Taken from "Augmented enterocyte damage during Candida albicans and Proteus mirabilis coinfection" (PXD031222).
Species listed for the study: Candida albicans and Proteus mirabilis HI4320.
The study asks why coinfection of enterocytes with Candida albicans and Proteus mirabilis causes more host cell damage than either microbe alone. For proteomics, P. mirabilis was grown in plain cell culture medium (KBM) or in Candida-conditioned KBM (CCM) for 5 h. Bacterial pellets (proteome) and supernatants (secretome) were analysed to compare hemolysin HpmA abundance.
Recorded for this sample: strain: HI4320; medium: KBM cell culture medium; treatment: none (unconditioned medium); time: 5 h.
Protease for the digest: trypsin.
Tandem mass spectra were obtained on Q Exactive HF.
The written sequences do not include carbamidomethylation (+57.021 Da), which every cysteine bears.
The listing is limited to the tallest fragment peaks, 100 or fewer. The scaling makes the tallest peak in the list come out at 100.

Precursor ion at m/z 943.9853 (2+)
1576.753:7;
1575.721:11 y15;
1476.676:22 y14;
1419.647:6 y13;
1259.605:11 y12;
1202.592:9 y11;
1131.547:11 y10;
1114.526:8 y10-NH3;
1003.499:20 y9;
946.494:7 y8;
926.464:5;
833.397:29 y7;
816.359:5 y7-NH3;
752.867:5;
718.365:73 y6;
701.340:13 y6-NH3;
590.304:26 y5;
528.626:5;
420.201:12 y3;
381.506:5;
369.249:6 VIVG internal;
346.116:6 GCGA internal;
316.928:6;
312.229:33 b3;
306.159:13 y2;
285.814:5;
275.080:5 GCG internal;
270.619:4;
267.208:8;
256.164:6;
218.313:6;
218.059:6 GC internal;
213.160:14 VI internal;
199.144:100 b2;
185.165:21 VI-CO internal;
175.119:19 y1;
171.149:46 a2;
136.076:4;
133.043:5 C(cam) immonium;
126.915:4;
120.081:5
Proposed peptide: VVIVGCGAQGLN(+0.98)QGLNMR
Est. probability: 0.99
Matched intensity: 88%
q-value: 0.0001
Source protein: Ketol-acid reductoisomerase (NADP(+)) (ilvC, B4F1U6)
Location: 40-57
Species: Proteus mirabilis
Precursor neutral mass: 1885.956 Da
Order not fixed by the main ion series: G14-L15